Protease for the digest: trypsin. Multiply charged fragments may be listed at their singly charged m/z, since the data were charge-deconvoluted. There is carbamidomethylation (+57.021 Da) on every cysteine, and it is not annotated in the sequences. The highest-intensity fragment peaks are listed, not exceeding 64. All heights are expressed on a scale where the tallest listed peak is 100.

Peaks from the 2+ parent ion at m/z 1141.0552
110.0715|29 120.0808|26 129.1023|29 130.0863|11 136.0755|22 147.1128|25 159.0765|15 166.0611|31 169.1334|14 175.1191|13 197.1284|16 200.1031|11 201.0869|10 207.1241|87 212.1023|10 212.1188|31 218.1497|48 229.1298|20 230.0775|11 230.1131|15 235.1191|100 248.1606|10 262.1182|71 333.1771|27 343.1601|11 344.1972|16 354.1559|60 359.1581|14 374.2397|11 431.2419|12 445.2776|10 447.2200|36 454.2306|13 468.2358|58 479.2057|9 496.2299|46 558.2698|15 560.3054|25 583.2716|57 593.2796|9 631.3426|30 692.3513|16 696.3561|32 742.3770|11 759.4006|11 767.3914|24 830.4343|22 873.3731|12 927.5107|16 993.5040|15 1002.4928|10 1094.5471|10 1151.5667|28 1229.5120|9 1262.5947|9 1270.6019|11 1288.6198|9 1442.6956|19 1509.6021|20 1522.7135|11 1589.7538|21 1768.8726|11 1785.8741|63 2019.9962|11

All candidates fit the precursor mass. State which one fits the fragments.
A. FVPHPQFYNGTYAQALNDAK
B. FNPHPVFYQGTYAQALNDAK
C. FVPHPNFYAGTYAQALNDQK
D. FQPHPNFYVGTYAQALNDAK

B, namely FNPHPVFYQGTYAQALNDAK. Match counts for b and y ions: 14 for A, 22 for B, 7 for C and 13 for D.

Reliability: 0.99
Fragment annotation: 110.0715 immonium H; 120.0808 immonium F; 129.1023 y_1-H2O; 130.0863 y_1-NH3; 136.0755 immonium Y; 147.1128 y_1; 159.0765 internal GT; 169.1334 internal PV-CO; 197.1284 internal PV; 200.1031 internal AQ; 207.1241 internal PH-CO; 212.1023 internal NP; 218.1497 y_2; 230.0775 internal ND; 235.1191 internal PH; 262.1182 b_2; 333.1771 y_3; 343.1601 internal LND; 344.1972 internal PVF; 431.2419 internal PHPV; 447.2200 y_4; 468.2358 a_4; 479.2057 b_4-NH3; 496.2299 b_4; 560.3054 y_5; 593.2796 b_5; 631.3426 y_6; 692.3513 b_6; 742.3770 y_7-NH3; 759.4006 y_7; 830.4343 y_8; 993.5040 y_9; 1002.4928 b_8; 1094.5471 y_10; 1151.5667 y_11; 1262.5947 y_12-NH3; 1270.6019 b_11-H2O; 1288.6198 b_11; 1442.6956 y_13; 1522.7135 b_13; 1589.7538 y_14; 1768.8726 y_16-NH3; 1785.8741 y_16; 2019.9962 y_18